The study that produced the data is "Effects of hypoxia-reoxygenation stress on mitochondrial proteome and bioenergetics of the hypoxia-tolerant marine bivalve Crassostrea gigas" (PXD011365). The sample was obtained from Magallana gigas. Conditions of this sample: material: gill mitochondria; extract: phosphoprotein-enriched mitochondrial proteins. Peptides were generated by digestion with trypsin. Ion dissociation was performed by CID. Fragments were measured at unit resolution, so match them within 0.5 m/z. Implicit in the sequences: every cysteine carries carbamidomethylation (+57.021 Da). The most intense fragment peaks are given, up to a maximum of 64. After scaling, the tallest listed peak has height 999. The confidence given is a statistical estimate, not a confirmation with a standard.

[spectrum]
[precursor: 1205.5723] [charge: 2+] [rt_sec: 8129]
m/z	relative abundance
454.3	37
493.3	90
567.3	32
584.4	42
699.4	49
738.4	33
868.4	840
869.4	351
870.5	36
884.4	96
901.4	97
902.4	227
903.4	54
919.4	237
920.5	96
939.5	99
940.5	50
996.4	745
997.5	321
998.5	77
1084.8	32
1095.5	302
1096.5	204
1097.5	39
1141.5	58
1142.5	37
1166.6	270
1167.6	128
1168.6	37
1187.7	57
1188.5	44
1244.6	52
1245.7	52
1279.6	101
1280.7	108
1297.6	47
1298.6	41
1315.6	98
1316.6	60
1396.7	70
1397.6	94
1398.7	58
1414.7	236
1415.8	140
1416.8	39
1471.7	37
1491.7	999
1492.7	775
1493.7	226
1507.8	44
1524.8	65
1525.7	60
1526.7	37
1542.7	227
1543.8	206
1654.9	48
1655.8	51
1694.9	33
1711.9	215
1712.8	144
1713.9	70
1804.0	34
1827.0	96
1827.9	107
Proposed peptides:
1. AGDLNLDGYPDLAVGAPYDNFGR 99%
Chemical formula: C107H156N28O36; Precursor error: +2.6 ppm; Taxon: Magallana gigas
Fragment annotation: y14 = 1491.7, y7 = 868.4, y14 13C = 1492.7, y9 = 996.4, y7 13C = 869.4, y9 13C = 997.5, y10 = 1095.5, y11 = 1166.6, b9 = 919.4, b14 = 1414.7, b9-NH3 = 902.4, b16 = 1542.7, y16 = 1711.9, b16 13C = 1543.8, y10 13C = 1096.5, y16 13C = 1712.8, b14 13C = 1415.8, y11 13C = 1167.6, y17 13C = 1827.9, y12 = 1279.6, y8 = 939.5, b13 = 1315.6, b9-H2O = 901.4, b9 13C = 920.5, y17 = 1827.0, b14-NH3 = 1397.6, y4 = 493.3, b14-H2O = 1396.7, b16-H2O = 1524.8, b13 13C = 1316.6, y21++ = 1141.5, b14-NH3 13C = 1398.7, b9-NH3 13C = 903.4, b12 = 1244.6, y15 13C = 1655.8, y8 13C = 940.5, b7 = 699.4, y15 = 1654.9, b13-H2O = 1297.6, b6 = 584.4, b5-NH3 = 454.3, b15 = 1471.7, b8-H2O = 738.4, y16-NH3 = 1694.9, b6-NH3 = 567.3